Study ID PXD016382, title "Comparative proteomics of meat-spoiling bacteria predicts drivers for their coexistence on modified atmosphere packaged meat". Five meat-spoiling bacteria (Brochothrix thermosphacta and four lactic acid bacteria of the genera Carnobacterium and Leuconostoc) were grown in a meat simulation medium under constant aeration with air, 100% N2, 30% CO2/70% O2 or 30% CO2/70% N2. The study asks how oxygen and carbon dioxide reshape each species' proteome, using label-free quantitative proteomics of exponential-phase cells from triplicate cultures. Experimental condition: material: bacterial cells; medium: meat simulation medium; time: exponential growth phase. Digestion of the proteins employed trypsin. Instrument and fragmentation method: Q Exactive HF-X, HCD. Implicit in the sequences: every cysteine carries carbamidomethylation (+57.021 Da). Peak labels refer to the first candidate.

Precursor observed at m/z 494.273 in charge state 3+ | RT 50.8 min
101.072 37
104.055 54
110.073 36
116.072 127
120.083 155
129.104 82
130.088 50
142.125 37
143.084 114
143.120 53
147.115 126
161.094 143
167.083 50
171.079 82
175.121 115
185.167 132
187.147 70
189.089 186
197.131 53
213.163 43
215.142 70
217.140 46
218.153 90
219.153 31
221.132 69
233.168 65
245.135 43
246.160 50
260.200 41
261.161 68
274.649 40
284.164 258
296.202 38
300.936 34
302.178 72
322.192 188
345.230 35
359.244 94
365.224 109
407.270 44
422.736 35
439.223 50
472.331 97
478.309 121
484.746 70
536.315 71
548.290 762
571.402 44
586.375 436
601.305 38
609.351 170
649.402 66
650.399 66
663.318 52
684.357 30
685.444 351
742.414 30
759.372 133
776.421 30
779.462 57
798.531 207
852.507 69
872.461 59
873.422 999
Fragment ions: 609.35 = y5; 120.08 = imm(F); 759.37 = b7; 147.12 = y1; 478.31 = y4; 365.22 = y3; 218.15 = y2; 129.10 = y1-H2O; 872.46 = b8; 779.46 = y7; 104.06 = imm(M); 130.09 = y1-NH3; 601.31 = b5; 684.36 = y12 2+
Sequences that fit:
1) LDRDTTGLMLFAK - very high, 99%
PTMs: none
Formula: C65H109N17O20S
Calculated mass: 1479.7755 Da
Intensity explained: 17%
Bond coverage: 9 of 12
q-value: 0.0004
Neutral mass: 1479.797 Da
Looks chimeric with: STLVNLIAR (2+, m/z 493.81): 175.12 = y1; 189.09 = b2; 246.16 = y2; 302.18 = b3; 359.24 = y3; 472.33 = y4; 586.38 = y5; 685.44 = y6; 798.53 = y7